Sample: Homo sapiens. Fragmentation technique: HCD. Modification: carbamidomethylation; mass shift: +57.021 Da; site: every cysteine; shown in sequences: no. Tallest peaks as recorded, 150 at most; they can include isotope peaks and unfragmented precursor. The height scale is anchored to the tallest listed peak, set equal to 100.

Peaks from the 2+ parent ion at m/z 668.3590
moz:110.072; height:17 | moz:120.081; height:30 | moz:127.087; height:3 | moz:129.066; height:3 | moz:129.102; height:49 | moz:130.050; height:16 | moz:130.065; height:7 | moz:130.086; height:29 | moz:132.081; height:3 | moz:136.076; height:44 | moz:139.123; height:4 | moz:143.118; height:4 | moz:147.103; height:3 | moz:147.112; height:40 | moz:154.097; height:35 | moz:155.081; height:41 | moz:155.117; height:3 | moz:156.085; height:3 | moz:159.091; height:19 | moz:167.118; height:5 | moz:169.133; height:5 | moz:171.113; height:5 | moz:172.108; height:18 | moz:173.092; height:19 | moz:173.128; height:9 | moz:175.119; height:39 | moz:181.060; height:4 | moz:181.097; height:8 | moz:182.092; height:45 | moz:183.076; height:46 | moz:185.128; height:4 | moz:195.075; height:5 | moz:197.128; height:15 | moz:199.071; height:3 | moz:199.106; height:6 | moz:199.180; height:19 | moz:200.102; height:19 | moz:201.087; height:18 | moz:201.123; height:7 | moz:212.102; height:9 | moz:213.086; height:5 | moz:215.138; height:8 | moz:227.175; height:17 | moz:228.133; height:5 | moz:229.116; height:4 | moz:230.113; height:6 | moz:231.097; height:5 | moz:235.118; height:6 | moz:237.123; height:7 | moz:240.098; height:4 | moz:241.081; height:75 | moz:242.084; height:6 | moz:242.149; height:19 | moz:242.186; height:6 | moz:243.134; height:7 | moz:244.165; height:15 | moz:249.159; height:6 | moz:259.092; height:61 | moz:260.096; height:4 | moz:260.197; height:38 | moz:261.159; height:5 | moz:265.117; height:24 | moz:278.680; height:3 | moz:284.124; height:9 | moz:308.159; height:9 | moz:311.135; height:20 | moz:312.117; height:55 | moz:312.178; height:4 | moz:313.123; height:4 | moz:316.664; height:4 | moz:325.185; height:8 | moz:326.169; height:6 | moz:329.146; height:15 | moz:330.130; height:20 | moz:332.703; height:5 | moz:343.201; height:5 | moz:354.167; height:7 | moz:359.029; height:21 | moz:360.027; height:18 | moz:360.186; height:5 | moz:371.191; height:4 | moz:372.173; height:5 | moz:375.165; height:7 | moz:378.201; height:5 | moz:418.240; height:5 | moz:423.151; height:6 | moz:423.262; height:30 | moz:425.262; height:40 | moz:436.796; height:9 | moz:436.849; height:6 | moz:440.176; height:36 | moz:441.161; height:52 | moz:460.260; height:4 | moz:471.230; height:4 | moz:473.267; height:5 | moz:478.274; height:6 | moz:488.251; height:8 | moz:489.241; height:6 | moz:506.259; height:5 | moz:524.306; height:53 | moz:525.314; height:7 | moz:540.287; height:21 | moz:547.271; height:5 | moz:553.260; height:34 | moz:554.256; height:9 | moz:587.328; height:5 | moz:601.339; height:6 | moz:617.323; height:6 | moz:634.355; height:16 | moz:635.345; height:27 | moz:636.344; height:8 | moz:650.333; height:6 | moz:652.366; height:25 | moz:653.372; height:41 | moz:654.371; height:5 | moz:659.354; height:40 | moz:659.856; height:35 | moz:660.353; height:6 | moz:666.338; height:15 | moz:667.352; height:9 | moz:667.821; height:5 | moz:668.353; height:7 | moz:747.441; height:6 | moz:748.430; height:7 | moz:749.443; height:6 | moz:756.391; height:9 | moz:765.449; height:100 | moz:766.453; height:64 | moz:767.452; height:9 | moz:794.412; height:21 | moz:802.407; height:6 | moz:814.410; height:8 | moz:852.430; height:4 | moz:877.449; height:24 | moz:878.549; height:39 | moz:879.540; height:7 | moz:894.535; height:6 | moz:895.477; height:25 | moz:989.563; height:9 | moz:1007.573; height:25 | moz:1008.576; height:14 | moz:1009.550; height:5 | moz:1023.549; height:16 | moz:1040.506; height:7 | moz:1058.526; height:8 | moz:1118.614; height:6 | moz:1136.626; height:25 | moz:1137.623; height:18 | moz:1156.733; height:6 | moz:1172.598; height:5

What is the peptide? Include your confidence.
QAEEILQTYLK - very strong

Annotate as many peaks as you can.
129.10 = y1-H2O, 130.09 = y1-NH3, 136.08 = imm. Y, 147.11 = y1, 172.11 = a2, 173.09 = internal AE-CO, 182.09 = b2-H2O, 183.08 = b2-NH3, 199.18 = internal IL-CO, 200.10 = b2, 201.09 = internal AE, 212.10 = internal QT-H2O, 215.14 = internal EI-CO, 227.18 = internal IL, 230.11 = internal QT, 231.10 = internal EE-CO, 237.12 = internal TY-CO, 241.08 = internal EE-H2O, 242.08 = internal EE-H2O+i, 242.15 = internal LQ, 242.19 = y2-H2O, 243.13 = internal EI, 259.09 = internal EE, 260.10 = internal EE+i, 260.20 = y2, 265.12 = internal TY, 311.14 = b3-H2O, 312.12 = b3-NH3, 313.12 = b3-NH3+i, 329.15 = b3, 330.13 = internal AEE, 354.17 = internal EEI-H2O, 372.17 = internal EEI, 378.20 = internal TYL, 423.26 = y3, 440.18 = b4-H2O, 441.16 = b4-NH3, 506.26 = internal LQTY, 524.31 = y4, 525.31 = y4+i, 553.26 = b5-H2O, 634.36 = y5-H2O, 635.35 = y5-NH3, 636.34 = y5-NH3+i, 652.37 = y5, 659.35 = precursor-H2O²⁺, 659.86 = precursor-H2O²⁺+i, 660.35 = precursor-H2O²⁺+2i, 666.34 = b6-H2O, 747.44 = y6-H2O, 748.43 = y6-NH3, 765.45 = y6, 766.45 = y6+i, 767.45 = y6+2i, 794.41 = b7-H2O, 878.55 = y7, 989.56 = y8-H2O, 1007.57 = y8, 1008.58 = y8+i, 1058.53 = b9-H2O, 1118.61 = y9-H2O, 1136.63 = y9, 1137.62 = y9+i, 1172.60 = b10-NH3

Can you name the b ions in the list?
b2 and b3.

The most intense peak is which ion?
The annotation at m/z 765.449 is y6, which stands for the last 6 residues (LQTYLK), charge 1+.

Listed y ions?
y1, y2, y3, y4, y5, y6, y7, y8 and y9.

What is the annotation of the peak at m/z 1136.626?
The annotation at m/z 1136.626 is y9, which stands for the last 9 residues (EEILQTYLK), charge 1+.